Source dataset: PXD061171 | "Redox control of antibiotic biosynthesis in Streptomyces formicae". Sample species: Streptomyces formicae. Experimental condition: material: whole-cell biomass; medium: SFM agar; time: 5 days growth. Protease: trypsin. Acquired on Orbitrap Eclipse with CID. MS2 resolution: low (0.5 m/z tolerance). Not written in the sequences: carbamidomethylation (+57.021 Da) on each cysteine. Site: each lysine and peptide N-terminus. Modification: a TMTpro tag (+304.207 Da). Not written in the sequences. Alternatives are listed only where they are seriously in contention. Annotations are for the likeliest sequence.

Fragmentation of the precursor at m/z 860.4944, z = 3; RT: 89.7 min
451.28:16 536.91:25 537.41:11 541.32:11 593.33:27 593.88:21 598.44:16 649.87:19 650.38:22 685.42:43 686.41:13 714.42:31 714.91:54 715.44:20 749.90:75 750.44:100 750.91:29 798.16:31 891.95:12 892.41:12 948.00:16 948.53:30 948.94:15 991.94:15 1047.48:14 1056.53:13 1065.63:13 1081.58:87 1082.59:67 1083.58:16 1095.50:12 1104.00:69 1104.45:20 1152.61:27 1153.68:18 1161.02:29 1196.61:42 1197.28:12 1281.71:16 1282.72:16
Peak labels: [(451.28, "y1 +K"), (598.44, "y2 +F"), (685.42, "y3 +S"), (1081.58, "y7"), (541.32, "y7²⁺"), (1152.61, "y8 +A"), (1281.71, "y9 +E"), (536.91, "b7²⁺"), (593.33, "b8²⁺ +L"), (650.38, "b9²⁺ +I"), (714.91, "b10²⁺ +E"), (749.90, "b11²⁺ +A"), (798.16, "b12²⁺ +P"), (891.95, "b14²⁺ +EG"), (948.53, "b15²⁺ +I"), (991.94, "b16²⁺ +S"), (686.41, "y3 iso1"), (1082.59, "y7 iso1"), (1153.68, "y8 iso1"), (1282.72, "y9 iso1")]
Sequences that fit:
1. LGYSHPILIEAPEGISFK (confidence 99%)
Chemical formula: C109[13C]14H193N23[15N]4O32; Calculated mass: 2578.4656 Da; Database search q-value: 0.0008; Protein: Large ribosomal subunit protein uL6 (rplF, A0A291QE32); Specificity: one end was not made by the enzyme; Residues whose order the peaks leave open: L1-I7, E13-G14